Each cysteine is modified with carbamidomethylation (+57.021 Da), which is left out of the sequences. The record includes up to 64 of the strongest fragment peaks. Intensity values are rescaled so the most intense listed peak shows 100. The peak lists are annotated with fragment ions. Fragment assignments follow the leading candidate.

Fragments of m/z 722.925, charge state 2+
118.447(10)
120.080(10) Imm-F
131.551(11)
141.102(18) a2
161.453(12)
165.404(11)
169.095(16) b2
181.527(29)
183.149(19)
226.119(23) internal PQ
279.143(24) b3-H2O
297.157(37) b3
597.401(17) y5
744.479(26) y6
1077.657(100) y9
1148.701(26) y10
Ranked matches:
- APQAPVHFLVIPR | 90%
Intensity explained: 76%
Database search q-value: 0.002
Protein match: Adenosine 5'-monophosphoramidase HINT2 (Hint2, Q9D0S9)
Position in protein: 82-94
Protein's organism: Mus musculus
Residues whose order the peaks leave open: A1-P2, P5-H7, L9-R13

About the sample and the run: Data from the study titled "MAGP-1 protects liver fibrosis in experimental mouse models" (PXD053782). Organism of origin: Mus musculus. Sample details: material: liver extracellular matrix scaffold; genotype: wild type (Mfap2+/+ littermate); treatment: carbon tetrachloride (CCl4) injection; time: 8 weeks of CCl4; extract: decellularized insoluble matrix, in-solution digest. Proteolytic enzyme: trypsin. Precursors were fragmented using HCD; instrument: LTQ Orbitrap Elite.